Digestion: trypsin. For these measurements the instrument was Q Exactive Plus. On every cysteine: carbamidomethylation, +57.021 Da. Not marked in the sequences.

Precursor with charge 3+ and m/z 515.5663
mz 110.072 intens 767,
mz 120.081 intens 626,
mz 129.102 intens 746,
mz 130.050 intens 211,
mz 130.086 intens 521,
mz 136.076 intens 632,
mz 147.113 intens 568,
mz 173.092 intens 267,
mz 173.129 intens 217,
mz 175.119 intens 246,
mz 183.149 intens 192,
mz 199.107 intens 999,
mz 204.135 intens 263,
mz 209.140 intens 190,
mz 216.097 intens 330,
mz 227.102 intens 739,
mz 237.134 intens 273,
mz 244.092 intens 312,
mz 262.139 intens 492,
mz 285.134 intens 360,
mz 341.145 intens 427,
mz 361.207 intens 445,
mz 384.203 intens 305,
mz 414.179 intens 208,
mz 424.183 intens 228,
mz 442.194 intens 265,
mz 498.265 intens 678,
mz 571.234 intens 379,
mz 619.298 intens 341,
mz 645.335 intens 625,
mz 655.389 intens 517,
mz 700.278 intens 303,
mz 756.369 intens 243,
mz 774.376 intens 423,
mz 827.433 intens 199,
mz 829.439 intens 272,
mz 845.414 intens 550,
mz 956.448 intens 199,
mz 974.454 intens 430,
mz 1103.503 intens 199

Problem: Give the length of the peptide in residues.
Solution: Number of residues: 13.

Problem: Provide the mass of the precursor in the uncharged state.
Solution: It comes to 1543.677 Da, via (m/z − 1.00728) × 3.

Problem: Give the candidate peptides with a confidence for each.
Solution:
#1 PENTEEAEFHVDK (confidence 0.99)

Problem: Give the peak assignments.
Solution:
- 110.07: immonium H
- 120.08: immonium F
- 129.10: y1-18
- 130.09: y1-17
- 147.11: y1
- 199.11: a2
- 209.14: int(HV-28)
- 216.10: int(NT)
- 227.10: b2
- 237.13: int(HV)
- 244.09: int(EN)
- 262.14: y2
- 285.13: int(FH)
- 341.15: b3
- 361.21: y3
- 384.20: int(FHV)
- 414.18: int(EFH)
- 424.18: b4-18
- 442.19: b4
- 498.27: y4
- 571.23: b5
- 645.34: y5
- 700.28: b6
- 756.37: y6-18
- 774.38: y6
- 845.41: y7
- 956.45: y8-18
- 974.45: y8
- 1103.50: y9